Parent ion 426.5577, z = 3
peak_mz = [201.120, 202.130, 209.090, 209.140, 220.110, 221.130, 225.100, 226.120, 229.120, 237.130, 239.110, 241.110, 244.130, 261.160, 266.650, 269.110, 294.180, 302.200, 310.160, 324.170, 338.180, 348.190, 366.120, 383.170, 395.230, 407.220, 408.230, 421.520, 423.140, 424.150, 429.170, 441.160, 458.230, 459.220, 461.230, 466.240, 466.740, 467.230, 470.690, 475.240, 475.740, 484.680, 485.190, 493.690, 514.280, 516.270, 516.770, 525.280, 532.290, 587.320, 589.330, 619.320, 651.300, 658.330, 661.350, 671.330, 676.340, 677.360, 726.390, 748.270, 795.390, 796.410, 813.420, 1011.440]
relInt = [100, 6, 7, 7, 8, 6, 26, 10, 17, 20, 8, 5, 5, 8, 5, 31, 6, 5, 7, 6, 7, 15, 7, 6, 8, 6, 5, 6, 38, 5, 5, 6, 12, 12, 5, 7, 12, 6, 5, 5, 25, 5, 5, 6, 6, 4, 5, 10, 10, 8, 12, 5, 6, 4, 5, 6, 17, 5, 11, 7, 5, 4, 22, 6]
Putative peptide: DLVHSHIQSNK
Conf.: 99%
PTMs: none; Source protein: Ferrochelatase (Fech, A0A8I6GEM4); Location: 413-423; Termini: one end was not made by the enzyme
Peak assignments: a2 at 201.120 | internal-HS at 225.100 | b2 at 229.120 | y2-NH3 at 244.130 | y2 at 261.160 | internal-VHS at 324.170 | y3 at 348.190 | y7^2+ at 407.220 | y4-H2O at 458.230 | y4-NH3 at 459.220 | internal-VHSH at 461.230 | internal-SHIQ at 466.240 | y8-H2O^2+ at 466.740 | y8-NH3^2+ at 467.230 | internal-HSHI at 475.240 | y8^2+ at 475.740 | y9-H2O^2+ at 516.270 | y9-NH3^2+ at 516.770 | y9^2+ at 525.280 | y5 at 589.330 | b6-H2O at 671.330 | y6 at 726.390 | y7-NH3 at 796.410 | y7 at 813.420

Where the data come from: The material is from Rattus norvegicus. The sample was digested using trypsin. Recorded on Q Exactive HF-X.